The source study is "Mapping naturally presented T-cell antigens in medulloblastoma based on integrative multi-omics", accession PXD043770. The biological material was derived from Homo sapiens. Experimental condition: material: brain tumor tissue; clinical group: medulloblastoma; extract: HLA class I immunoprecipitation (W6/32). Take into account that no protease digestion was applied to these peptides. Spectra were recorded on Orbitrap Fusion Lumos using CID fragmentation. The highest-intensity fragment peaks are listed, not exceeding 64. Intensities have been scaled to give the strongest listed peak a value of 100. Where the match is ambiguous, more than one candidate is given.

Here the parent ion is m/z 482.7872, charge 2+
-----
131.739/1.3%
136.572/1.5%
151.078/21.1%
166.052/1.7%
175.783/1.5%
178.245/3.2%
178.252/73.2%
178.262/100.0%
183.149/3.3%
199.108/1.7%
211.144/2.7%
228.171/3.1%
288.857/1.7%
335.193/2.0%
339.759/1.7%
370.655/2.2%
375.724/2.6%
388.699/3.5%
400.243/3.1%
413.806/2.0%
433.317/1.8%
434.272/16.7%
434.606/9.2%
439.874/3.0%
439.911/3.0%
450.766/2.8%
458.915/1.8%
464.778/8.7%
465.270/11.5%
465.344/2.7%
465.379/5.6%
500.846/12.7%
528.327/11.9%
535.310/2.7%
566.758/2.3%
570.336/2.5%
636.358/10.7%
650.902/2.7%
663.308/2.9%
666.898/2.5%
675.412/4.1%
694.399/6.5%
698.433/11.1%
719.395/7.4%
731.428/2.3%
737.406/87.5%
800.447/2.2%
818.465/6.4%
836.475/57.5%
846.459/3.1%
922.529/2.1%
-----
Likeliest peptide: KVTTSITSK - 99%
PTMs: none | From protein: FYN-binding protein 1 (FYB1, O15117) | Stretches of unproven order: S5-I6
What each peak is:
y(3) 335.193
y(5) 535.310
y(6) 636.358
y(7) 737.406
y(8) 836.475
b(2) 228.171
b(7) 731.428
b(8) 818.465
y(7)-H2O 719.395
b(2)-NH3 211.144
b(8)-H2O 800.447